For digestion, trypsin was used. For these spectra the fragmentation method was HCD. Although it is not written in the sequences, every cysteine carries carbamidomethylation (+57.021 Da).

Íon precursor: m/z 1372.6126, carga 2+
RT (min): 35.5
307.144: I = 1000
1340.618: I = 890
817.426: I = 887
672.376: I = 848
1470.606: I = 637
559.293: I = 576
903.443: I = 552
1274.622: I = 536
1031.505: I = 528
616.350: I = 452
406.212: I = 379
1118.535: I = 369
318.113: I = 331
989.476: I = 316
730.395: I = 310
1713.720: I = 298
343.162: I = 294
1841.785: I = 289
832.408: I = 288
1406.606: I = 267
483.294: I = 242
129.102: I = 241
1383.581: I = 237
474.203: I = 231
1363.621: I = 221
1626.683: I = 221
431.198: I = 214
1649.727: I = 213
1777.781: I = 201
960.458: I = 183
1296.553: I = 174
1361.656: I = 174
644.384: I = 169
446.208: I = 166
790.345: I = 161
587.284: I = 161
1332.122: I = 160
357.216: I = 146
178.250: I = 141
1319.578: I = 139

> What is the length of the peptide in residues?
Its length is 27 residues.

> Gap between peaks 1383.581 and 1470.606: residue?
Observed 87.025, residue mass 87.032, matched to serine (S).

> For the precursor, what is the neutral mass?
2743.211 Da = 2 × (m/z − 1.00728).

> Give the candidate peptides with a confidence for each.
IKDAMICAGASGVSSCM[Oxidation]GDSGGPLVCK - 0.99

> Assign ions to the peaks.
307.144 -> y2, 1340.618 -> p-CH4SO^2+, 817.426 -> y8, 672.376 -> b6, 1470.606 -> y14, 559.293 -> b5, 903.443 -> b8, 1274.622 -> b13, 1031.505 -> b10, 616.350 -> y5, 406.212 -> y3, 1118.535 -> b11, 318.113 -> internal DAM, 989.476 -> y10, 730.395 -> y7, 1713.720 -> y17, 1841.785 -> y19, 832.408 -> b7, 1406.606 -> y14-CH4SO, 129.102 -> y1-H2O, 1383.581 -> y13, 1363.621 -> p-H2O^2+, 1626.683 -> y16, 431.198 -> internal DAMI, 1649.727 -> y17-CH4SO, 1777.781 -> y19-CH4SO, 960.458 -> b9, 1296.553 -> y12, 1361.656 -> b14, 644.384 -> a6, 446.208 -> internal KDAM, 357.216 -> b3, 1319.578 -> y13-CH4SO

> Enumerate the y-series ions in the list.
y2, y3, y5, y7, y8, y10, y12, y13, y14, y16, y17 and y19.

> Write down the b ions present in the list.
b3, b5, b6, b7, b8, b9, b10, b11, b13 and b14.